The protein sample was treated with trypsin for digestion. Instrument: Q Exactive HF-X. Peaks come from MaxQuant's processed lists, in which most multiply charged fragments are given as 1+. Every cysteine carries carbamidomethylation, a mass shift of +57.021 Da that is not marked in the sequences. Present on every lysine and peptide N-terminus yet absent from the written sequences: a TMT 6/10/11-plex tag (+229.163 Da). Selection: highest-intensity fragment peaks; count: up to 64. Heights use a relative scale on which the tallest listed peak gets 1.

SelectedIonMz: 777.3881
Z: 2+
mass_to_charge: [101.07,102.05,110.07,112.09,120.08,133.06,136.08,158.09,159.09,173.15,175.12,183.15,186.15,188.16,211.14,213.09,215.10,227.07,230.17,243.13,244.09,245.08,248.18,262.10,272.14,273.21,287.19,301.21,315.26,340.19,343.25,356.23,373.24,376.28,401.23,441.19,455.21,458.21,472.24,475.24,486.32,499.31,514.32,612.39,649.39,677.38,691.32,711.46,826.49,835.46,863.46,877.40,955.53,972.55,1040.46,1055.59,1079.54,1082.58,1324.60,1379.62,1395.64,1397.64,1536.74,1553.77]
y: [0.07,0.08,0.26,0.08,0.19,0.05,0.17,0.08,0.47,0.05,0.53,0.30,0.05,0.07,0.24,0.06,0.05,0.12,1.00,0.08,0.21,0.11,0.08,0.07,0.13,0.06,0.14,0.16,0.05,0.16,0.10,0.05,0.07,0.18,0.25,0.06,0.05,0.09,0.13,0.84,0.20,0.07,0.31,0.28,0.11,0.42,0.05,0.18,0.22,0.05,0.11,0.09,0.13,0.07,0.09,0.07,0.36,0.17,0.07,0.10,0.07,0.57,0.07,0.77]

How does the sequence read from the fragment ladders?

The precursor at m/z 777.3881, charge 2+, has a neutral mass of 1552.762 Da.

The y ions, taken from the C-terminus, build up from water plus a proton (19.018):
y1 175.12: +156.10 = R
y3 475.24: +300.12 = tentatively H + Y, or N + W, order unknown
y5 691.32: +216.08 = tentatively D + T, or E + S, order unknown
y6 877.40: +186.08 = W
y7 1040.46: +163.06 = Y
From the last y ion to the whole peptide (MH+): 513.31 = tentatively F + H, or Q + R, after taking off the terminal +229.16, order unknown

b ladder (N-terminus first), start = proton (1.007):
b1 287.19: +286.18 = G with the terminal +229.16
b2 401.23: +114.04 = N
b3 514.32: +113.09 = L/I
b4 677.38: +163.06 = Y
b5 863.46: +186.08 = W
b7 1079.54: +216.08 = tentatively D + T, or E + S, order unknown
What remains between the final b ion and the whole peptide (MH+, less water)? 456.22 = an open gap

Partial sequence: GNLYW[gap 216.08][gap 300.12]R. L stands for leucine or isoleucine, which have the same mass.

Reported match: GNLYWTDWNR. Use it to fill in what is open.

TD accounts for the 216.08 gap (calc. 216.075).
WN accounts for the 300.12 gap (calc. 300.122).
Total: 1552.763 Da calculated, 1552.762 Da from the precursor.

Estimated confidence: 99%
What each peak is:
175.12	y1 +R
475.24	y3 +WN
691.32	y5 +TD
877.40	y6 +W
1040.46	y7 +Y
287.19	b1 +G
401.23	b2 +N
514.32	b3 +L
677.38	b4 +Y
863.46	b5 +W
1079.54	b7 +TD
158.09	y1-NH3
272.14	y2-NH3
458.21	y3-NH3
373.24	a2
486.32	a3
649.39	a4
835.46	a5
1553.77	parent
112.09	Imm-R-NH3
136.08	Imm-Y
159.09	Imm-W
230.17	tag ion